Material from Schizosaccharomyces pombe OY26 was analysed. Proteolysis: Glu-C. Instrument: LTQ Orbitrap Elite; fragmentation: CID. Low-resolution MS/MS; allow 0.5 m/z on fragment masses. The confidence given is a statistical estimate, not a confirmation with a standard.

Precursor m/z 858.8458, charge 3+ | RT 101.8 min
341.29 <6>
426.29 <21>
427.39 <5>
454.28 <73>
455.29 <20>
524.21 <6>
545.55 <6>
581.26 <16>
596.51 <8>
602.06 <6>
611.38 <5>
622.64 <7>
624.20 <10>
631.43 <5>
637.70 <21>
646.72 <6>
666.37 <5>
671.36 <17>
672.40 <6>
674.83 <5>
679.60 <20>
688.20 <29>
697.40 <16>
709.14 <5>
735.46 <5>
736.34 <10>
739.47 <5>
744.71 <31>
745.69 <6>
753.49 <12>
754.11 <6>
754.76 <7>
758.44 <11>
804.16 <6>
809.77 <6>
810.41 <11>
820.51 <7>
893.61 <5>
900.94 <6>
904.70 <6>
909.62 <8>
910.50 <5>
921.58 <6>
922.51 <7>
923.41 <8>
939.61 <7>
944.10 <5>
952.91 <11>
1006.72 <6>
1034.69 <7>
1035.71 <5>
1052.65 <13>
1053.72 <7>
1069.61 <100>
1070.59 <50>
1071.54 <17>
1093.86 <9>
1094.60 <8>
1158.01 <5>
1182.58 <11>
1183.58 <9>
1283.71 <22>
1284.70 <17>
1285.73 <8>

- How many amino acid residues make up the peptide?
  Length: 24 residues.

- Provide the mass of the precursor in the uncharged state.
  2573.516 Da; that is (m/z − 1.00728) times 3.

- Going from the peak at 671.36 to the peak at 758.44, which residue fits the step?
  The gap is 87.08, which matches serine (S), residue mass 87.03.

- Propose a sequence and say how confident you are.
    RIAIPKTLIATITLPDVSPNAKIE (very high, 99%)

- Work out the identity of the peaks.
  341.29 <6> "b3"
426.29 <21> "?"
427.39 <5> "?"
454.28 <73> "b4"
455.29 <20> "b4 isotope"
524.21 <6> "?"
545.55 <6> "?"
581.26 <16> "?"
596.51 <8> "?"
602.06 <6> "?"
611.38 <5> "?"
622.64 <7> "?"
624.20 <10> "?"
631.43 <5> "?"
637.70 <21> "b12-18^2"
646.72 <6> "?"
666.37 <5> "?"
671.36 <17> "y6"
672.40 <6> "y6 isotope"
674.83 <5> "?"
679.60 <20> "b6"
688.20 <29> "b13-18^2"
697.40 <16> "b13^2"
709.14 <5> "?"
735.46 <5> "?"
736.34 <10> "?"
739.47 <5> "?"
744.71 <31> "b14-18^2"
745.69 <6> "?"
753.49 <12> "b14^2"
754.11 <6> "?"
754.76 <7> "?"
758.44 <11> "y7"
804.16 <6> "?"
809.77 <6> "?"
810.41 <11> "?"
820.51 <7> "?"
893.61 <5> "b8"
900.94 <6> "?"
904.70 <6> "?"
909.62 <8> "?"
910.50 <5> "?"
921.58 <6> "?"
922.51 <7> "?"
923.41 <8> "?"
939.61 <7> "y18-18^2"
944.10 <5> "?"
952.91 <11> "b18^2"
1006.72 <6> "b9"
1034.69 <7> "?"
1035.71 <5> "?"
1052.65 <13> "?"
1053.72 <7> "?"
1069.61 <100> "y10"
1070.59 <50> "y10 isotope"
1071.54 <17> "?"
1093.86 <9> "b21^2"
1094.60 <8> "?"
1158.01 <5> "?"
1182.58 <11> "y11"
1183.58 <9> "y11 isotope"
1283.71 <22> "y12"
1284.70 <17> "y12 isotope"
1285.73 <8> "?"

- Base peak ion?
  The signal at m/z 1069.61 is annotated y10: the last 10 residues (PDVSPNAKIE), charge 1+.

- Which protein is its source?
  Heat shock protein 70 homolog C57A7.12 (SPAC57A7.12, P87142), residues 513 to 536; number of other genes with the same peptide: 1.

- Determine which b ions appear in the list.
  b3, b4, b6, b8, b9, b13, b14, b18 and b21.